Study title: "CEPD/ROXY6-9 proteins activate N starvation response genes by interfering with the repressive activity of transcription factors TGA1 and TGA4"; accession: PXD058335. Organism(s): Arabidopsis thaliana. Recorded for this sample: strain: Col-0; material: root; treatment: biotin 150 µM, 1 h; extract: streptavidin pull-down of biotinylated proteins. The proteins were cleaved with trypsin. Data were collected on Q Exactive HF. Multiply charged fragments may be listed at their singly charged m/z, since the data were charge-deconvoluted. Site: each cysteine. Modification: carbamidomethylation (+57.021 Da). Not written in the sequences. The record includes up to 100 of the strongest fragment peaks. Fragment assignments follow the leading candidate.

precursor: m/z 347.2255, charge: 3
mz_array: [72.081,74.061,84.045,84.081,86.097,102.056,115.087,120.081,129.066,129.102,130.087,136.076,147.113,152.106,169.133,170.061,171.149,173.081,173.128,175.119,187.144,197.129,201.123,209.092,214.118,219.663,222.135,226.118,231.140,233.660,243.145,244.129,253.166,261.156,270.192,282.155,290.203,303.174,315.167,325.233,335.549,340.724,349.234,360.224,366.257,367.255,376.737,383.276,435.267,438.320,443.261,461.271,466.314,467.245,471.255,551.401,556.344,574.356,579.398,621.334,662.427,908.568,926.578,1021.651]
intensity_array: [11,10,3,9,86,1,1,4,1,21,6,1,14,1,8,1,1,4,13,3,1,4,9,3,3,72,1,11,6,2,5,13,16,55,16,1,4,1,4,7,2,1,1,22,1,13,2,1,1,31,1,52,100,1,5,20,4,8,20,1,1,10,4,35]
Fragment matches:
m/z 466.31: b(4)
m/z 86.10: immonium L/I
m/z 261.16: y(2)
m/z 461.27: y(4)
m/z 438.32: a(4)
m/z 360.22: y(3)
m/z 129.10: y(1)-18
m/z 551.40: a(5)
m/z 579.40: b(5)
m/z 253.17: b(2)-17
m/z 270.19: b(2)
m/z 147.11: y(1)
m/z 173.13: internal-TV-28
m/z 244.13: y(2)-17
m/z 72.08: immonium V
m/z 74.06: y(1)^2+
m/z 908.57: y(8)-18
m/z 201.12: internal-TV
m/z 84.08: immonium K-17
m/z 574.36: y(5)
m/z 169.13: internal-PV-28
m/z 130.09: y(1)-17
m/z 231.14: y(4)^2+
m/z 243.15: y(2)-18
m/z 926.58: y(8)
m/z 315.17: internal-TVN
m/z 197.13: internal-PV
m/z 290.20: b(5)^2+
m/z 556.34: y(5)-18
m/z 175.12: b(3)-18^2+
m/z 214.12: internal-VN
m/z 376.74: y(7)-18^2+
m/z 233.66: b(4)^2+
m/z 340.72: b(6)^2+
m/z 222.14: y(4)-18^2+
m/z 443.26: y(4)-18
m/z 349.23: b(3)-18
Assignment: IRPVLTVNK
Confidence in the match: 0.99
PTMs: none
Elemental formula: C47H86N14O12
Calculated monoisotopic mass: 1038.6550 Da
Explained intensity: 77%
Measured neutral mass: 1038.655 Da
Residues the ladder does not order: P3-V4